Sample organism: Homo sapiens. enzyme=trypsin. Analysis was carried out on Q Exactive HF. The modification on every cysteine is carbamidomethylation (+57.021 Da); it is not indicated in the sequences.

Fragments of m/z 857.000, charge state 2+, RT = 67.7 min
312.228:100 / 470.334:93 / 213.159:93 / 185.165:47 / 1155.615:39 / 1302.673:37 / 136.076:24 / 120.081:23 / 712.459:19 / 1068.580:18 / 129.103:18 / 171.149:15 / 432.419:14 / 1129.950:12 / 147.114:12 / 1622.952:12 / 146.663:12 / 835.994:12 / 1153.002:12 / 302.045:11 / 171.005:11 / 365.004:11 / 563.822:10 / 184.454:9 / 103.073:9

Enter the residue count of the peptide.
Its length is 16 residues.

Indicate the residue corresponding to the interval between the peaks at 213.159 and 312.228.
gap=99.069; residue=valine (V); residue mass=99.068

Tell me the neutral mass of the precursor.
Using (m/z − 1.00728) × 2, the mass is 1711.985 Da.

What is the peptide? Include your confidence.
VIVVFSSGPDLEPLIK (0.99)

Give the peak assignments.
312.228 [b3], 470.334 [y4], 213.159 [b2], 185.165 [a2], 1155.615 [y11], 1302.673 [y12], 120.081 [imm. F], 712.459 [y6], 1068.580 [y10], 129.103 [y1-H2O], 147.114 [y1]

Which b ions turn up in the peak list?
b2 and b3.

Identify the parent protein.
Extracellular calcium-sensing receptor (CASR, P41180), residues 266 to 281.

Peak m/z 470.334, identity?
That's y4 at m/z 470.334, in other words the last 4 residues (PLIK), charge 1+.

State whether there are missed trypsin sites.
None.